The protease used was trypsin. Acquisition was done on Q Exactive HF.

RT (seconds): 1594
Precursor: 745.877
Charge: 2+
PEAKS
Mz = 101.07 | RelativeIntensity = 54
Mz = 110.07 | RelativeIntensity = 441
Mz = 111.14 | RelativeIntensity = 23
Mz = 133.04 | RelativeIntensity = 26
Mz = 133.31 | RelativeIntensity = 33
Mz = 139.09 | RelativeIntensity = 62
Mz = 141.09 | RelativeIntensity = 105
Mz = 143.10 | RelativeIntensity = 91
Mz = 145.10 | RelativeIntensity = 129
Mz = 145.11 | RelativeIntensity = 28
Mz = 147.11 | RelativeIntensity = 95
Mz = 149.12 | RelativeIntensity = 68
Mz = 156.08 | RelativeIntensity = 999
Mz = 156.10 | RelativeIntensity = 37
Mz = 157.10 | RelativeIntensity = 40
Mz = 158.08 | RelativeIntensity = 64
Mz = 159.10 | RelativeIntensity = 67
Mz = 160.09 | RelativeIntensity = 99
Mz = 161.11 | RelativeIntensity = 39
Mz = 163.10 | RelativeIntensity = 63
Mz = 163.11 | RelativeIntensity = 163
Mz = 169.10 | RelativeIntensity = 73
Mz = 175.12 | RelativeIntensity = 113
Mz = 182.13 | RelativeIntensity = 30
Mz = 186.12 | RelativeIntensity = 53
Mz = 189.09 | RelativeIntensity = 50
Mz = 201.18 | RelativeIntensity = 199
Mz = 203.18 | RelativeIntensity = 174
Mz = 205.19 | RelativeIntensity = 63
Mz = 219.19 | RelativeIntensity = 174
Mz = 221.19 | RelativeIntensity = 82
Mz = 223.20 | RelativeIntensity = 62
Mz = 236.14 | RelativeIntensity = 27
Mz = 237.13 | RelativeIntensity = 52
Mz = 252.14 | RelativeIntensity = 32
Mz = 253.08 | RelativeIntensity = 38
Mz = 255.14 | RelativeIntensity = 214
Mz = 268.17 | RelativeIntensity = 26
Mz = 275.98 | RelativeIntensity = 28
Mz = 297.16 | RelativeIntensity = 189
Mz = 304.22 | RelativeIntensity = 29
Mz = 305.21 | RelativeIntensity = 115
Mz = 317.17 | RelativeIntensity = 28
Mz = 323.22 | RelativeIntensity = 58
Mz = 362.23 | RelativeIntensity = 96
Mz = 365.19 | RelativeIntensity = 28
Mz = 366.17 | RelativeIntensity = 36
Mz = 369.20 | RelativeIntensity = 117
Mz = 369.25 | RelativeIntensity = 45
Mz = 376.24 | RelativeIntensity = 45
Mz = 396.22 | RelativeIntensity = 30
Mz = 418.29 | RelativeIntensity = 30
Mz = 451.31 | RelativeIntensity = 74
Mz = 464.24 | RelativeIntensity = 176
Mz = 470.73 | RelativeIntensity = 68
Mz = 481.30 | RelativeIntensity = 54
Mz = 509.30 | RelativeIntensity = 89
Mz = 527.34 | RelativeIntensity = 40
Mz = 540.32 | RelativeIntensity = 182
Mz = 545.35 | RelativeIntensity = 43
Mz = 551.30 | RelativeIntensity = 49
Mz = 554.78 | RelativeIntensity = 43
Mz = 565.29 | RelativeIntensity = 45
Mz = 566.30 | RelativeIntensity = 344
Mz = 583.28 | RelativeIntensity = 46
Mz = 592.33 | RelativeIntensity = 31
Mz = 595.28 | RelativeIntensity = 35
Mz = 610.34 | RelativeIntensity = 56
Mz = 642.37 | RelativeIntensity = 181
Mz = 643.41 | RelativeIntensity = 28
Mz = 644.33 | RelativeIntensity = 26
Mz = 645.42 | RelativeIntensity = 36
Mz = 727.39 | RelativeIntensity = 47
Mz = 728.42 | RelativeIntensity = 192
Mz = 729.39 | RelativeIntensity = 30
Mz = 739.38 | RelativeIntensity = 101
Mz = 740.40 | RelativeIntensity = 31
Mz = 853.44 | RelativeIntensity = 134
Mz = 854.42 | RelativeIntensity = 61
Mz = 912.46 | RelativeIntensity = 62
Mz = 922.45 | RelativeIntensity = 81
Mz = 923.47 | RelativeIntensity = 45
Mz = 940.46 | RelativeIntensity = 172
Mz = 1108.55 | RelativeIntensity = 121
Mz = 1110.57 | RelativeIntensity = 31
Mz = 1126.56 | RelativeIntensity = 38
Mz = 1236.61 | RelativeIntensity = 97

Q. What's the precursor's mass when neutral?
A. Neutral mass = 2 × (m/z − 1.00728) = 1489.739 Da.

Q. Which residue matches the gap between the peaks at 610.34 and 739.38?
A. They sit 129.04 apart, and that matches glutamate (E) (residue mass 129.04).

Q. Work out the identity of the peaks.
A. 156.08 y1 +H, 255.14 y2 +V, 551.30 y5 +PAQ, 362.23 b1 +[iTRAQ8plex]-G, 509.30 b2 +F, 610.34 b3 +T, 739.38 b4 +E, 853.44 b5 +N, 940.46 b6 +S, 1108.55 b8 +PA, 1236.61 b9 +Q, 237.13 y2-H2O, 365.19 y3-H2O, 366.17 y3-NH3, 592.33 b3-H2O, 922.45 b6-H2O, 481.30 a2, 297.16 int. PAQ, 396.22 int. PAQV, 101.07 imm Q, 110.07 imm H

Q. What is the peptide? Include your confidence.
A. [iTRAQ8plex]-GFTENSPAQVH
Estimated confidence: 99%